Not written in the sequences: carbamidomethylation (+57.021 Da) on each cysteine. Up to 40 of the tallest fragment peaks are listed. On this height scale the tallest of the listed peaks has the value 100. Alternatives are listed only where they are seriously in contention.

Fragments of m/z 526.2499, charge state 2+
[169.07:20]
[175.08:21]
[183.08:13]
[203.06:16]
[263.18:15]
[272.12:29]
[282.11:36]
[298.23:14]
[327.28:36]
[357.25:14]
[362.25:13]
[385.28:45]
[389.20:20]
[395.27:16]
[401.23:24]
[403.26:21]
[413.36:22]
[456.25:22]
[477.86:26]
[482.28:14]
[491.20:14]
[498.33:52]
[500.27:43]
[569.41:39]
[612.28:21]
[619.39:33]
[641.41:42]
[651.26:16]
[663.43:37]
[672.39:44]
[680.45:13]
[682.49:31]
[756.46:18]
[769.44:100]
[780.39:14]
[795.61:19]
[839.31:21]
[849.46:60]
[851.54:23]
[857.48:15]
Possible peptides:
1. AMGEYVEPR, 99%
Chemical formula: C45H70N12O15S
Monoisotopic mass: 1050.4804 Da
Matched intensity: 26%
Backbone bonds with an ion: 5 of 8
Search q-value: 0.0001
Neutral mass: 1050.485 Da
What each peak is: 175.08 [a2 or y1], 203.06 [b2], 272.12 [y2], 389.20 [b4], 401.23 [y3], 500.27 [y4], 651.26 [b6], 663.43 [y5], 780.39 [b7], 849.46 [y7]

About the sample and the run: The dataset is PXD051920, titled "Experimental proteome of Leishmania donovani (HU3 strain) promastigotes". The material is from Leishmania donovani. Sample conditions: strain: HU3; material: promastigote cells; time: mid-logarithmic growth phase; medium: RPMI with 10% fetal bovine serum and hemin. Peptides were produced with trypsin as the protease. Spectra were acquired on LTQ Orbitrap Velos. MS2 resolution: low (0.5 m/z tolerance).